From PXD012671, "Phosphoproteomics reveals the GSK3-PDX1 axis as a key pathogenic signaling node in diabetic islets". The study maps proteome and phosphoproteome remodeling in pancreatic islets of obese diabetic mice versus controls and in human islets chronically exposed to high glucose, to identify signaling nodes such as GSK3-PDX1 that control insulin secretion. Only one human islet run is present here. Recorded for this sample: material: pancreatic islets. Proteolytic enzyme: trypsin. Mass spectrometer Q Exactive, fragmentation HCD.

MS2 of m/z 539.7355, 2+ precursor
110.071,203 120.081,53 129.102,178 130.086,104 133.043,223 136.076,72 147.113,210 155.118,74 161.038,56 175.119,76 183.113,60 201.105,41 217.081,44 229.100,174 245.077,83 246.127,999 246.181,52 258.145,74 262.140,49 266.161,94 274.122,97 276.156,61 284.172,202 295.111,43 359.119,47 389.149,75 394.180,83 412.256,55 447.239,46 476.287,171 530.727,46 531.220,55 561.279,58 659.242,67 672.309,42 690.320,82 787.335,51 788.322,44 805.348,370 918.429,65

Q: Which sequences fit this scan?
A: C(cam)LDENYHK [almost certain]

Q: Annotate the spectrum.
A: 110.07 Imm-H; 129.10 y1-H2O; 130.09 y1-NH3; 133.04 a1; 136.08 Imm-Y; 147.11 y1; 217.08 int DE-CO; 245.08 int DE; 246.13 a2; 266.16 y2-H2O; 274.12 b2; 284.17 y2; 359.12 int DEN; 389.15 b3; 447.24 y3; 530.73 p-H2O^2; 531.22 p-NH3^2; 561.28 y4; 672.31 y5-H2O; 690.32 y5; 787.34 y6-H2O; 788.32 y6-NH3; 805.35 y6; 918.43 y7

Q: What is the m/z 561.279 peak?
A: The peak at m/z 561.279 is assigned to y4, which represents the last 4 residues (NYHK), charge 1+.